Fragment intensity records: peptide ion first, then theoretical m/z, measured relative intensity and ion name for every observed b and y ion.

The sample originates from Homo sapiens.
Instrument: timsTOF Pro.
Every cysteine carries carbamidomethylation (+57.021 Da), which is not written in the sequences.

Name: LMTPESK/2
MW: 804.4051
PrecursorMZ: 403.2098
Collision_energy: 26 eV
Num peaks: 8
234.145 35 y2+
346.180 29 b3+
363.187 55 y3+
443.232 28 b4+
460.240 100 y4+
561.288 39 y5+
572.275 23 b5+
692.328 39 y6+

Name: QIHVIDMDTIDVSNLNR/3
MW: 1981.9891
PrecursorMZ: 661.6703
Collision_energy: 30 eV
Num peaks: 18
409.212 53 y7++
476.731 100 b8++
478.277 36 b4+
516.278 10 y9++
516.289 52 y4+
527.255 44 b9++
591.361 49 b5+
603.321 31 y5+
641.311 32 b11++
702.389 39 y6+
706.388 54 b6+
817.416 68 y7+
837.429 25 b7+
930.500 29 y8+
952.456 26 b8+
1053.503 10 b9+
1146.575 21 y10+
1166.587 38 b10+

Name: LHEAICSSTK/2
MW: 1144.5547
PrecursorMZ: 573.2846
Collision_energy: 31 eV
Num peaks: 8
248.160 82 y2+
380.193 79 b3+
422.225 100 y4+
451.230 80 b4+
582.255 62 y5+
724.345 49 b6+
766.376 36 y7+
895.419 90 y8+

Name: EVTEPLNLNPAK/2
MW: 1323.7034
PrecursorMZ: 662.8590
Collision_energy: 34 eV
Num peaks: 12
229.118 32 b2+
315.203 24 y3+
330.166 30 b3+
429.246 30 y4+
542.330 42 y5+
656.373 24 y6+
669.345 7 b6+
769.457 12 y7+
783.388 20 b7+
866.509 100 y8+
995.552 12 y9+
1096.600 52 y10+

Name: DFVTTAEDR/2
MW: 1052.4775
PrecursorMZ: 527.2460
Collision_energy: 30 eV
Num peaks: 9
263.103 14 b2+
290.146 23 y2+
362.171 24 b3+
463.219 18 b4+
490.226 20 y4+
591.273 73 y5+
692.321 100 y6+
791.389 39 y7+
938.458 22 y8+

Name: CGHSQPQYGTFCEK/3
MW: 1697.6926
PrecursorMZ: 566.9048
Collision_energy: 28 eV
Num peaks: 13
285.608 99 b5++
334.134 60 b6++
436.186 59 y3+
442.150 100 b4+
565.253 71 y9++
570.209 63 b5+
583.254 31 y4+
667.262 39 b6+
741.324 76 y6+
741.328 69 y12++
795.320 40 b7+
904.387 78 y7+
1015.405 24 b9+

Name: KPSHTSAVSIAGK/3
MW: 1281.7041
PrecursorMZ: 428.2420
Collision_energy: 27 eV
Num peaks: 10
275.171 61 y3+
404.719 77 b8++
448.235 100 b9++
450.246 52 b4+
475.287 34 y5+
551.294 89 b5+
574.356 70 y6+
709.363 24 b7+
732.425 51 y8+
833.473 56 y9+